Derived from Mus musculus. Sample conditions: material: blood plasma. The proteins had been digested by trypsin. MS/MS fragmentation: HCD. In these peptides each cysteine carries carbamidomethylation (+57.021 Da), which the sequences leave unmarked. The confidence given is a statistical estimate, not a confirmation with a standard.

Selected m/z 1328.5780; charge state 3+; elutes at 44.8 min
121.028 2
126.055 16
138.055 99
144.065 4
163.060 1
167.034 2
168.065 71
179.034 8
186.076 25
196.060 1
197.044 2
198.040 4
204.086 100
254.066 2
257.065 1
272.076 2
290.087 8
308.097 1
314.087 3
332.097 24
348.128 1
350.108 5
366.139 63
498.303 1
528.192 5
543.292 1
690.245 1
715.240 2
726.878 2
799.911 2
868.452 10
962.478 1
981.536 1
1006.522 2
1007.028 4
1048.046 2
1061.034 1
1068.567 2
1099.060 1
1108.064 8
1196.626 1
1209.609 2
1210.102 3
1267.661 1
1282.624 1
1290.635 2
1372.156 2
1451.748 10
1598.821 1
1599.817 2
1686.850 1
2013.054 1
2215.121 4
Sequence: VN[Glycan:HexNAc5Hex4NeuGc1]LSFPSAQSLPASDTHLK with an M+1 precursor
How sure: 0.90
Modifications: an N-glycan of composition HexNAc5Hex4NeuGc1 on N2; Chemical formula: C164H264N30O83; Share of listed intensity explained: 83%; Bond coverage: 8 of 18; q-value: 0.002; Protein: Pregnancy zone protein (Pzp, Q61838); Organism: Mus musculus; Stretches of unproven order: V1-S4, P6-S7, P12-D15, T16-K19
Fragment ions:
498.303  y(4)
868.452  y(8)
981.536  y(9)
1068.567  y(10)
1196.626  y(11)
1267.661  y(12)
1451.748  y(14)
1598.821  y(15)
799.911  y(15)++
543.292  b(5)-H2O
138.055  HexNAc fragment oxonium
144.065  HexNAc fragment oxonium
168.065  HexNAc-2H2O oxonium
186.076  HexNAc-H2O oxonium
204.086  HexNAc oxonium
290.087  NeuGc-H2O oxonium
308.097  NeuGc oxonium
366.139  HexHexNAc oxonium
528.192  Hex2HexNAc oxonium
1006.522  Y0++
1108.064  Y1++
1209.609  Y2++
1290.635  Y3++
2215.121  Y1
1007.028  Y0++ 13C
1210.102  Y2++ 13C
1599.817  y(15) 13C